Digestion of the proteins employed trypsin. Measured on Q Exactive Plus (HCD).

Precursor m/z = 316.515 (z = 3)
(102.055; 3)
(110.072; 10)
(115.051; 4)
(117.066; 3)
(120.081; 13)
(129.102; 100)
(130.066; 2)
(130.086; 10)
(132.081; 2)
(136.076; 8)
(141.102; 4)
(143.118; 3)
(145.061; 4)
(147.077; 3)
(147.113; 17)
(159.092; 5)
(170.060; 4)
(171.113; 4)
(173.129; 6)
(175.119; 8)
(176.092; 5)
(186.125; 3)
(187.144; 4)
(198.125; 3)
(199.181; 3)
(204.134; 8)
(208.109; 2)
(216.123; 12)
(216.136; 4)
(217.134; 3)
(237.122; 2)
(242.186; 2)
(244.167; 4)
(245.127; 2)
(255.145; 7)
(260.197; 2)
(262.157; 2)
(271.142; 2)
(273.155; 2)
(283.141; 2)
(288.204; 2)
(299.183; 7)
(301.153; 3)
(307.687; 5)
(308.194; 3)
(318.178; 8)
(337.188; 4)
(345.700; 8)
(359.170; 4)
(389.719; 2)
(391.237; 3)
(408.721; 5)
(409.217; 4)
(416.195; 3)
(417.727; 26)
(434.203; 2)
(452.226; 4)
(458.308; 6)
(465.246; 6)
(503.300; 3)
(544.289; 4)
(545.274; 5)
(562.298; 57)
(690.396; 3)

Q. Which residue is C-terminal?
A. Lysine, symbol K.

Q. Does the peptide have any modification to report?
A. None.

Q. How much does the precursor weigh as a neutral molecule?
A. By the relation M = (m/z − 1.00728) × 3, M is 946.523 Da.

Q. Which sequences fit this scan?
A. IGSKPFNGK
Certainty: 0.99

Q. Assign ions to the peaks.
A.
117.066 → internal GS-CO
120.081 → immonium F
129.102 → y1-H2O
130.086 → y1-NH3
143.118 → a2
145.061 → internal GS
147.113 → y1
171.113 → b2
186.125 → y2-H2O
198.125 → internal SK-H2O
204.134 → y2
216.136 → internal SK
217.134 → internal PF-CO
245.127 → internal PF
255.145 → internal GSK-H2O
273.155 → internal GSK
301.153 → y3-NH3
318.178 → y3
337.188 → y6-NH3(2+)
345.700 → y6(2+)
359.170 → internal PFN
408.721 → y8-H2O(2+)
409.217 → y8-NH3(2+)
416.195 → internal PFNG
417.727 → y8(2+)
465.246 → y4
545.274 → y5-NH3
562.298 → y5
690.396 → y6

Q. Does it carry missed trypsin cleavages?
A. Missed sites: 0.